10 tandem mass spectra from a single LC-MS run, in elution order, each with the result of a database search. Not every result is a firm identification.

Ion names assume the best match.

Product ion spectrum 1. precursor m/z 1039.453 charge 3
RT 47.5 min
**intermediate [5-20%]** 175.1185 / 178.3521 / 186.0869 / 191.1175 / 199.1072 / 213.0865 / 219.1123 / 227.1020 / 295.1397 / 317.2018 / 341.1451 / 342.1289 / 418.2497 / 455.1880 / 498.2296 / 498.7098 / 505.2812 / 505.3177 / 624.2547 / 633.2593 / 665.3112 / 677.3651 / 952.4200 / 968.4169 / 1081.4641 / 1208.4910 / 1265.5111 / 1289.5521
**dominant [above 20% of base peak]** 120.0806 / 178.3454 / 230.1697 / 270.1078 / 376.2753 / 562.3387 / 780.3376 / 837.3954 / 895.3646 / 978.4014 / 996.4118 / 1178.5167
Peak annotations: 376.2753 -> y1 +K[TMT6plex] | 505.3177 -> y2 +E | 562.3387 -> y3 +G | 677.3651 -> y4 +D | 837.3954 -> y5 +C[Carbamidomethyl] | 952.4200 -> y6 +D | 1081.4641 -> y7 +E | 1178.5167 -> y8 +P | 317.2018 -> b1 +[TMT6plex]-S | 418.2497 -> b2 +T | 505.2812 -> b3 +S | 665.3112 -> b4 +C[Carbamidomethyl] | 780.3376 -> b5 +D | 895.3646 -> b6 +D | 996.4118 -> b7 +T | 1208.4910 -> b9 +PD | 1265.5111 -> b10 +G | 1289.5521 -> y9-NH3 | 978.4014 -> b7-H2O | 968.4169 -> a7 | 186.0869 -> int GAG | 191.1175 -> int AF-CO | 199.1072 -> int TP | 213.0865 -> int PD | 219.1123 -> int AF | 227.1020 -> int PE | 270.1078 -> int PDG | 341.1451 -> int PDGA | 342.1289 -> int PED | 455.1880 -> int PDGAGG | 120.0806 -> immonium F | 230.1697 -> tag ion
Sequences that fit:
1. [TMT6plex]-STSC[Carbamidomethyl]DDTPDGAGGAFAAQPEDC[Carbamidomethyl]DGEK[TMT6plex], 99%

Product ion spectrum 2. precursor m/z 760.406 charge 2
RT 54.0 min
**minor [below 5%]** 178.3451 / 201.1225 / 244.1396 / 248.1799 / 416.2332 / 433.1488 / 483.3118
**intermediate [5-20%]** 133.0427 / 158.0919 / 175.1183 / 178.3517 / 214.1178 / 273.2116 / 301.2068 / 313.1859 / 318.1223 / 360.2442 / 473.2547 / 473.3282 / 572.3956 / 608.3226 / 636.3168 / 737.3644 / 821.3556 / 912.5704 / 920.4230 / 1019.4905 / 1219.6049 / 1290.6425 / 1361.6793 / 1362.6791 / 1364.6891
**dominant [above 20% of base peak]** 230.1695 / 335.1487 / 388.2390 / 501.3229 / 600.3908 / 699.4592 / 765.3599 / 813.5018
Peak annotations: 175.1183 -> y1 +R | 335.1487 -> y2 +C[Carbamidomethyl] | 821.3556 -> y7 | 920.4230 -> y8 +V | 1019.4905 -> y9 +V | 1219.6049 -> y11 +SL | 301.2068 -> b1 +[TMT6plex]-A | 388.2390 -> b2 +S | 501.3229 -> b3 +L | 600.3908 -> b4 +V | 699.4592 -> b5 +V | 813.5018 -> b6 +N | 912.5704 -> b7 +V | 158.0919 -> y1-NH3 | 318.1223 -> y2-NH3 | 433.1488 -> y3-NH3 | 483.3118 -> b3-H2O | 273.2116 -> a1 | 360.2442 -> a2 | 473.3282 -> a3 | 572.3956 -> a4 | 201.1225 -> int SL | 214.1178 -> int VN | 313.1859 -> int VVN | 133.0427 -> immonium C(cam) | 230.1695 -> tag ion
Sequences that fit:
1. [TMT6plex]-ASLVVNVASDC[Carbamidomethyl]R, 99%

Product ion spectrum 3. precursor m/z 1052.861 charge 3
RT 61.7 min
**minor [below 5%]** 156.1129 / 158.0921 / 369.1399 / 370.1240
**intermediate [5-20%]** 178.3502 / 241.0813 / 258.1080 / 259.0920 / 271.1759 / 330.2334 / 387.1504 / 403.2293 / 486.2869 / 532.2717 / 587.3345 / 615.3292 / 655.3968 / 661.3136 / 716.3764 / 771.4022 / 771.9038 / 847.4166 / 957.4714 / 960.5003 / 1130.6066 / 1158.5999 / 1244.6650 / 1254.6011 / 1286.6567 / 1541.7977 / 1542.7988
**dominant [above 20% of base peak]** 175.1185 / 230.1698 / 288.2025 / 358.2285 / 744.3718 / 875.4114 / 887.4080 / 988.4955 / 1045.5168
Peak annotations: 175.1185 -> y1 +R | 288.2025 -> y2 +L | 403.2293 -> y3 +D | 532.2717 -> y4 +E | 661.3136 -> y5 +E | 887.4080 -> y7 +PE | 1244.6650 -> y8 +K[TMT6plex] | 1541.7977 -> y11 +PAE | 771.4022 -> y11++ | 358.2285 -> b1 +[TMT6plex]-Q | 486.2869 -> b2 +Q | 615.3292 -> b3 +E | 744.3718 -> b4 +E | 875.4114 -> b5 +M | 988.4955 -> b6 +L | 1045.5168 -> b7 +G | 1158.5999 -> b8 +L | 1286.6567 -> b9 +Q | 158.0921 -> y1-NH3 | 271.1759 -> y2-NH3 | 330.2334 -> a1 | 587.3345 -> a3 | 716.3764 -> a4 | 847.4166 -> a5 | 960.5003 -> a6 | 1130.6066 -> a8 | 241.0813 -> int EE-H2O | 258.1080 -> int QE | 259.0920 -> int EE | 369.1399 -> int QEE-H2O | 387.1504 -> int QEE | 655.3968 -> int PAEK[TMT6plex] | 230.1698 -> tag ion | 771.9038 -> y11++ 13C | 1542.7988 -> y11 13C
Sequences that fit:
1. [TMT6plex]-QQEEMLGLQEEAPAEK[TMT6plex]PEEEDLR, 99%

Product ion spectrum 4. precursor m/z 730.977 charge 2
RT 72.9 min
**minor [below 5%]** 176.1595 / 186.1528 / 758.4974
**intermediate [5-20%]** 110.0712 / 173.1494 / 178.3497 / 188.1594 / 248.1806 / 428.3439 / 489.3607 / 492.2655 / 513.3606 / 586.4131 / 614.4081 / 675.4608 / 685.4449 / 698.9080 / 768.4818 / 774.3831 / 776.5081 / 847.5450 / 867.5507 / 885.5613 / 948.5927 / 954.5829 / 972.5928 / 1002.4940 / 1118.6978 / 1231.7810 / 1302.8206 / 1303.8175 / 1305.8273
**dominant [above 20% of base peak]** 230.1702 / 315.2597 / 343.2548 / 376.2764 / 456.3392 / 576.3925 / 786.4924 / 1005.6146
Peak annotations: 376.2764 -> y1 +K[TMT6plex] | 489.3607 -> y2 +L | 576.3925 -> y3 +S | 675.4608 -> y4 +V | 776.5081 -> y5 +T | 847.5450 -> y6 +A | 948.5927 -> y7 +T | 1005.6146 -> y8 +G | 1118.6978 -> y9 +I | 343.2548 -> b1 +[TMT6plex]-L | 456.3392 -> b2 +I | 513.3606 -> b3 +G | 614.4081 -> b4 +T | 685.4449 -> b5 +A | 786.4924 -> b6 +T | 885.5613 -> b7 +V | 972.5928 -> b8 +S | 758.4974 -> y5-H2O | 768.4818 -> b6-H2O | 867.5507 -> b7-H2O | 954.5829 -> b8-H2O | 315.2597 -> a1 | 428.3439 -> a2 | 586.4131 -> a4 | 230.1702 -> tag ion
Sequences that fit:
1. [TMT6plex]-LIGTATVSLK[TMT6plex], 99%

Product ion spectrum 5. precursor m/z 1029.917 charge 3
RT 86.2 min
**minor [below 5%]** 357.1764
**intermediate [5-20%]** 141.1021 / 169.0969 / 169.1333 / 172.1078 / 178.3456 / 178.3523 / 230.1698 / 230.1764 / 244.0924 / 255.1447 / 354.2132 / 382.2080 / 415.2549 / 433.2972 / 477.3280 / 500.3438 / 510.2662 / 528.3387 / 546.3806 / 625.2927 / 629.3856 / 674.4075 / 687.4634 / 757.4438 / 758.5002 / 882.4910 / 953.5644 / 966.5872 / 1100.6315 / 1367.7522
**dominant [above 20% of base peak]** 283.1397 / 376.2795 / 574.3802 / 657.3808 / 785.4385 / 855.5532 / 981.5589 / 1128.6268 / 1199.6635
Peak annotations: 376.2795 -> y1 +K[TMT6plex] | 477.3280 -> y2 +T | 574.3802 -> y3 +P | 687.4634 -> y4 +L | 758.5002 -> y5 +A | 855.5532 -> y6 +P | 415.2549 -> b2 +[TMT6plex]-GQ | 528.3387 -> b3 +L | 657.3808 -> b4 +E | 785.4385 -> b5 +Q | 882.4910 -> b6 +P | 981.5589 -> b7 +V | 1128.6268 -> b8 +F | 1199.6635 -> b9 +A | 1367.7522 -> b11 +PA | 966.5872 -> y7-NH3 | 500.3438 -> a3 | 629.3856 -> a4 | 757.4438 -> a5 | 953.5644 -> a7 | 1100.6315 -> a8 | 141.1021 -> int AP-CO | 169.0969 -> int AP | 244.0924 -> int QD | 283.1397 -> int PGQ | 357.1764 -> int QDI | 382.2080 -> int PGQV | 510.2662 -> int PGQVQ | 625.2927 -> int PGQVQD | 230.1698 -> tag ion
Sequences that fit:
1. [TMT6plex]-GQLEQPVFAPAPGQVQDIQPALPTK[TMT6plex], 90%

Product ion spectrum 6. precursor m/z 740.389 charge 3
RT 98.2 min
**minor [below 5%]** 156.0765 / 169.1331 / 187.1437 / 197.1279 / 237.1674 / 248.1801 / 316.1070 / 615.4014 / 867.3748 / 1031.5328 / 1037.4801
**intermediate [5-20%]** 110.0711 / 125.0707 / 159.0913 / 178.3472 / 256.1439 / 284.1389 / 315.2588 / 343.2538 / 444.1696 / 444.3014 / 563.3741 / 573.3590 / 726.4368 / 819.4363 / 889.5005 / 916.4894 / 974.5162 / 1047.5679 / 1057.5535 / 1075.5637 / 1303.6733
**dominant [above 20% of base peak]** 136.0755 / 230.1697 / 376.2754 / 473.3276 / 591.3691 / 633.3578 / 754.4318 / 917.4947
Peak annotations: 376.2754 -> y1 +K[TMT6plex] | 473.3276 -> y2 +P | 237.1674 -> y2++ | 633.3578 -> y3 +C[Carbamidomethyl] | 819.4363 -> y4 +W | 916.4894 -> y5 +P | 343.2538 -> b1 +[TMT6plex]-L | 444.3014 -> b2 +T | 591.3691 -> b3 +F | 754.4318 -> b4 +Y | 917.4947 -> b5 +Y | 974.5162 -> b6 +G | 1075.5637 -> b7 +T | 1303.6733 -> b9 +ID | 573.3590 -> b3-H2O | 1057.5535 -> b7-H2O | 315.2588 -> a1 | 563.3741 -> a3 | 726.4368 -> a4 | 889.5005 -> a5 | 1047.5679 -> a7 | 256.1439 -> int PW-CO | 284.1389 -> int PW | 444.1696 -> int PWC[Carbamidomethyl] | 136.0755 -> immonium Y | 159.0913 -> immonium W | 230.1697 -> tag ion
Sequences that fit:
1. [TMT6plex]-LTFYYGTIDPWC[Carbamidomethyl]PK[TMT6plex], 99%

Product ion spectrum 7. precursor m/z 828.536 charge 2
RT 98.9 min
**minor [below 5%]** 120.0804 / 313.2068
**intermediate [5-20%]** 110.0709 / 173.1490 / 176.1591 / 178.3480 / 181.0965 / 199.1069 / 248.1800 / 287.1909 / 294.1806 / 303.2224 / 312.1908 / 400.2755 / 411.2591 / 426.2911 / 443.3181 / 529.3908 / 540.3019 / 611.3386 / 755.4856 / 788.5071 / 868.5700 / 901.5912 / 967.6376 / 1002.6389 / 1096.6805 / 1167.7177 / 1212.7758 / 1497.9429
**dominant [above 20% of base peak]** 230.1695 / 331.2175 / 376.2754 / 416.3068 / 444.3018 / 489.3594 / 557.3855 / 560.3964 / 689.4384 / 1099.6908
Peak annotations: 376.2754 -> y1 +K[TMT6plex] | 489.3594 -> y2 +I | 560.3964 -> y3 +A | 689.4384 -> y4 +E | 788.5071 -> y5 +V | 901.5912 -> y6 +L | 1002.6389 -> y7 +T | 1099.6908 -> y8 +P | 1212.7758 -> y9 +I | 331.2175 -> b1 +[TMT6plex]-T | 444.3018 -> b2 +I | 557.3855 -> b3 +I | 755.4856 -> b5 +PT | 868.5700 -> b6 +L | 967.6376 -> b7 +V | 1096.6805 -> b8 +E | 1167.7177 -> b9 +A | 426.2911 -> b2-H2O | 303.2224 -> a1 | 416.3068 -> a2 | 529.3908 -> a3 | 181.0965 -> int PT-H2O | 199.1069 -> int PT | 294.1806 -> int IPT-H2O | 312.1908 -> int IPT | 411.2591 -> int PTLV | 540.3019 -> int PTLVE | 611.3386 -> int PTLVEA | 230.1695 -> tag ion
Sequences that fit:
1. [TMT6plex]-TIIPTLVEAIK[TMT6plex], 99%

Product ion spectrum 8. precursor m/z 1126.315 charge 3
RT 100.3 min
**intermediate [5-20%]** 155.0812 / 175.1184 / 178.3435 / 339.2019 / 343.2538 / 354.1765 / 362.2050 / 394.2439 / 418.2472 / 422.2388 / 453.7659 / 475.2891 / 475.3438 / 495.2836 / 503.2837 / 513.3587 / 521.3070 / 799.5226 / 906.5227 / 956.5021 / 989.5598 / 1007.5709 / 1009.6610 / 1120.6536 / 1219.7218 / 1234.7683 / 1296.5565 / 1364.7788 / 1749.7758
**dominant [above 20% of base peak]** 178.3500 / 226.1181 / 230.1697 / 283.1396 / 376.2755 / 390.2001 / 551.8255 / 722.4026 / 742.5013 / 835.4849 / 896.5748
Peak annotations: 376.2755 -> y1 +K[TMT6plex] | 475.3438 -> y2 +V | 742.5013 -> y5 +PGL | 799.5226 -> y6 +G | 896.5748 -> y7 +P | 1009.6610 -> y8 +L | 1234.7683 -> y11 +PGA | 722.4026 -> b6 | 835.4849 -> b7 +I | 906.5227 -> b8 +A | 1007.5709 -> b9 +T | 1120.6536 -> b10 +L | 1219.7218 -> b11 +V | 989.5598 -> b9-H2O | 226.1181 -> int GAP | 283.1396 -> int PGQ | 339.2019 -> int PGAL | 354.1765 -> int APGQ | 422.2388 -> int PGPGL | 521.3070 -> int PGPGLV | 230.1697 -> tag ion
Sequences that fit:
1. [TMT6plex]-GPPPSGIATLVSGIAGGGAPGQAPGALPGPGLVK[TMT6plex], 90%

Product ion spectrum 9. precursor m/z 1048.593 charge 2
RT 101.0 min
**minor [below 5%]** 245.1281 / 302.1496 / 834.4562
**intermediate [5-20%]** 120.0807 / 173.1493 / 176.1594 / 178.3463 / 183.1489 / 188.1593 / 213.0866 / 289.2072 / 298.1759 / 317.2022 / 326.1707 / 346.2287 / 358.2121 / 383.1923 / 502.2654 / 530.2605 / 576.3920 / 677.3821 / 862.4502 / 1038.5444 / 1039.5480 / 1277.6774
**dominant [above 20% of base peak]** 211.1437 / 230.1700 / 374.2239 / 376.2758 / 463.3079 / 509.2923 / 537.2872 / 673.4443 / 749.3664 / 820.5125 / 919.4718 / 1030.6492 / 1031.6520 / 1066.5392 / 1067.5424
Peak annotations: 376.2758 -> y1 +K[TMT6plex] | 463.3079 -> y2 +S | 576.3920 -> y3 +L | 673.4443 -> y4 +P | 820.5125 -> y5 +F | 1030.6492 -> y7 +PL | 317.2022 -> b1 +[TMT6plex]-S | 374.2239 -> b2 +G | 537.2872 -> b3 +Y | 749.3664 -> b5 +PD | 862.4502 -> b6 +I | 919.4718 -> b7 +G | 1066.5392 -> b8 +F | 289.2072 -> a1 | 346.2287 -> a2 | 509.2923 -> a3 | 834.4562 -> a6 | 1038.5444 -> a8 | 183.1489 -> int PL-CO | 211.1437 -> int PL | 213.0866 -> int PD | 245.1281 -> int FP | 298.1759 -> int PLS | 302.1496 -> int GFP | 326.1707 -> int PDI | 358.2121 -> int FPL | 383.1923 -> int PDIG | 530.2605 -> int PDIGF | 120.0807 -> immonium F | 230.1700 -> tag ion | 1031.6520 -> y7 13C | 1039.5480 -> a8 13C | 1067.5424 -> b8 13C
Sequences that fit:
1. [TMT6plex]-SGYPDIGFPLFPLSK[TMT6plex], 99%

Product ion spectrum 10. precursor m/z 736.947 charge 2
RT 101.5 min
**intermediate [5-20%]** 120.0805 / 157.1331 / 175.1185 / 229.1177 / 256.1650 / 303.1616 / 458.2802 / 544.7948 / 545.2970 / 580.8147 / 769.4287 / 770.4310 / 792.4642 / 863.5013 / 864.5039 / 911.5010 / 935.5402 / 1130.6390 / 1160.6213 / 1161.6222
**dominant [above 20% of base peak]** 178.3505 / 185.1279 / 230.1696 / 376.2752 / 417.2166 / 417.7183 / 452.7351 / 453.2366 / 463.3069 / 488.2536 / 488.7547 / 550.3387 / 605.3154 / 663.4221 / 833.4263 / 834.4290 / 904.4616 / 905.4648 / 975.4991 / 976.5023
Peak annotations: 175.1185 -> y1 +R | 1130.6390 -> y10 | 230.1696 -> tag ion
Sequences that fit:
1. [TMT6plex]-IISAISELLER, 60%
Looks chimeric with: [TMT6plex]-EVM[Oxidation]LDAALALAAEISSK[TMT6plex] [z=3] - 376.2752 -> y1 | 458.2802 -> b2 | 463.3069 -> y2 | 550.3387 -> y3 | 605.3154 -> b3 | 663.4221 -> y4 | 792.4642 -> y5 | 833.4263 -> b5 | 863.5013 -> y6 | 904.4616 -> b6 | 975.4991 -> b7

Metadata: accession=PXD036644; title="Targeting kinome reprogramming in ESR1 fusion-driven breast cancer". Organisms in this study: Homo sapiens and Mus musculus. Digestion of the proteins employed trypsin. Precursors were fragmented using HCD; instrument: LTQ Orbitrap.